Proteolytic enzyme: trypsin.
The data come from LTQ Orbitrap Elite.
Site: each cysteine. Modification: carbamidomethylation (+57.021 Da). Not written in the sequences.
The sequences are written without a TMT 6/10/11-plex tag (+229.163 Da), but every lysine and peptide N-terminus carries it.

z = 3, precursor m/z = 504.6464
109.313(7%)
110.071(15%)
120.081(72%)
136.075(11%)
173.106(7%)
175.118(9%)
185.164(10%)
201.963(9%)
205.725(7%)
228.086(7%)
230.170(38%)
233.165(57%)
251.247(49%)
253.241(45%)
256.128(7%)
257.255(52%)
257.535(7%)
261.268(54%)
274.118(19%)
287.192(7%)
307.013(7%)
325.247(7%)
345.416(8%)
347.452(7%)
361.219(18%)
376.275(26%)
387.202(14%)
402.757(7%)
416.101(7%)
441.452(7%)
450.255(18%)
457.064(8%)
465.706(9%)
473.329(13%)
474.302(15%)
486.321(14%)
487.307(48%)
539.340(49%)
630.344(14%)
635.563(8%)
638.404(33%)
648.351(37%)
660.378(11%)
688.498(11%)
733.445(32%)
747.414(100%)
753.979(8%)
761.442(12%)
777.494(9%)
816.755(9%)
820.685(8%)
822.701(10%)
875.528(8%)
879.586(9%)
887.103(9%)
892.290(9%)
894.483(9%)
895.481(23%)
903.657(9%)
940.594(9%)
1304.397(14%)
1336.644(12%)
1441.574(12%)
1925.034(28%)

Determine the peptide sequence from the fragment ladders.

Taking the precursor at m/z 504.6464 with its charge of 3+, we get a neutral mass of 1510.917 Da.

y series from the C-terminal end, starting value H2O + H+ (19.018):
y1 376.275: +357.257 = K(+229.16)
y2 539.340: +163.065 = Y
y3 638.404: +99.064 = V
Gap from the last y ion to MH+: 873.52 = a gap that this step does not resolve

The b ions, taken from the N-terminus, build up from a proton (1.007):
b1 287.192: +286.185 = G with the terminal +229.16
b2 450.255: +163.063 = Y
b4 648.351: +198.096 = a gap consistent with P + T
b5 761.442: +113.091 = L/I

The complement of y 638.404 lies 113.09 from b 761.442: L/I

The steps fix GY[198.096 Da]LLVYK, where a mass stands for residues that they leave open. Mass does not tell L from I, so L stands for either.

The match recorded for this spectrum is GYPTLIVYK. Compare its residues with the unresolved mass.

The gap of 198.096 is PT, calculated 198.100.
Calculated mass 1510.916 Da; observed 1510.917 Da.

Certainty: confident
Explained peaks: 376.275 = y1 | 539.340 = y2 | 638.404 = y3 | 287.192 = b1 | 450.255 = b2 | 648.351 = b4 | 761.442 = b5 | 474.302 = y6-H2O^2+ | 630.344 = b4-H2O | 733.445 = a5 | 136.075 = imm. Y | 230.170 = intact tag